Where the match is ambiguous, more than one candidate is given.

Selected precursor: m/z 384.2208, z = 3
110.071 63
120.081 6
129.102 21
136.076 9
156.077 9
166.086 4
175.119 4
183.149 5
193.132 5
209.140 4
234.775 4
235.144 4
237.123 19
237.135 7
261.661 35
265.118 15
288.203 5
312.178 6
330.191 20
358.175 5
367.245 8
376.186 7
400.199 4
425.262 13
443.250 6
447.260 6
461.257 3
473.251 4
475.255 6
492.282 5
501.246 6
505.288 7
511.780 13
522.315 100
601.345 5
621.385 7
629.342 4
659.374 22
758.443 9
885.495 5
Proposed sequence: KTYVHPIRH
Posterior probability: 99%
Lower-ranked matches: none
PTMs: none
Formula: C53H83N17O12
Explained intensity: 81%
Bond coverage: 8 of 8
From protein: Voltage-gated inwardly rectifying potassium channel KCNH7 (KCNH7, Q9NS40)
Location: 1160-1168
Order not fixed by the main ion series: none
Labelled peaks: 110.07 is imm(H) | 136.08 is imm(Y) | 156.08 is y1 | 209.14 is internal VH-CO | 237.12 is internal TY-CO | 237.14 is internal VH | 261.66 is y4++ | 265.12 is internal TY | 312.18 is y2 | 330.19 is y5++ | 367.25 is internal PIR | 376.19 is b3-NH3 | 400.20 is internal YVH | 425.26 is y3 | 461.26 is y7++ | 475.26 is b4-NH3 | 492.28 is b4 | 501.25 is internal TYVH | 505.29 is y4-NH3 | 511.78 is y8++ | 522.32 is y4 | 601.35 is a5 | 629.34 is b5 | 659.37 is y5 | 758.44 is y6

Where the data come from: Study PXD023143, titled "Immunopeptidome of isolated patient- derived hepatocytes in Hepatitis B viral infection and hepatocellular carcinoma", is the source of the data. The sample originates from Homo sapiens. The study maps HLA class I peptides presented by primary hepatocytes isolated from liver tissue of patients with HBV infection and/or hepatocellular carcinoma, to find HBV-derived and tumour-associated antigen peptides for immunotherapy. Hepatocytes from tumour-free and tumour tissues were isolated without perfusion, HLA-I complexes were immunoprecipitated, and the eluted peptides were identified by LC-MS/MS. Recorded for this sample: extract: HLA-I bound peptides (immunoprecipitation). Sample preparation did not include digestion with a protease. Fragmentation was carried out by HCD, with Orbitrap Fusion Lumos as the instrument.